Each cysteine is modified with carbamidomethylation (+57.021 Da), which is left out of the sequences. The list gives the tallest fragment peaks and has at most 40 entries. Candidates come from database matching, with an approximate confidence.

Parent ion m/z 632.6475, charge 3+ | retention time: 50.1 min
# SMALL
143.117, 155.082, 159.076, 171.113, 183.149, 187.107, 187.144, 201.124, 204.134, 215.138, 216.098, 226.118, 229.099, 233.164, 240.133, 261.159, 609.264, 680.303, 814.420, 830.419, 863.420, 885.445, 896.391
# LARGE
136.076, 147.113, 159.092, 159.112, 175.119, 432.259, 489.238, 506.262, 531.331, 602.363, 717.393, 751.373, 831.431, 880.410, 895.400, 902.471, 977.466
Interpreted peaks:
| m/z | ion |
|---|---|
| 136.076 | imm Y |
| 143.117 | int VA-CO |
| 159.076 | int AS |
| 171.113 | int VA |
| 175.119 | y1 |
| 201.124 | int SI |
| 216.098 | int SQ |
| 432.259 | y4 |
| 531.331 | y5 |
| 602.363 | y6 |
| 609.264 | b5 |
| 680.303 | b6 |
| 717.393 | y7 |
| 814.420 | y8-NH3 |
| 831.431 | y8 |
| 885.445 | y9-NH3 |
| 895.400 | b8 |
| 902.471 | y9 |
Best candidate: KMYGEASQVANDAVGSIR
Match probability: 99%
Other candidates: none
Modified residues: none
Formula: C79H130N24O28S
Monoisotopic mass: 1894.9207 Da
Explained intensity: 57%
Bonds covered: 10 of 17
Observed mass: 1894.921 Da
Stretches of unproven order: K1-E5, S7-Q8, G15-I17

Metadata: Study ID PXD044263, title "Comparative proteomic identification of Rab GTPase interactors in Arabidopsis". The biological source of the sample is Arabidopsis thaliana. Recorded for this sample: strain: Col-0; material: roots; treatment: naphthyl acetic acid; dose: 5 µM; time: 3 days after treatment (17 days growth); medium: 0.3x Murashige and Skoog, 1% sucrose, liquid; extract: anti-GFP co-immunoprecipitation of crosslinked microsomes. The peptides come from proteins digested with trypsin. Acquisition was done on Q Exactive.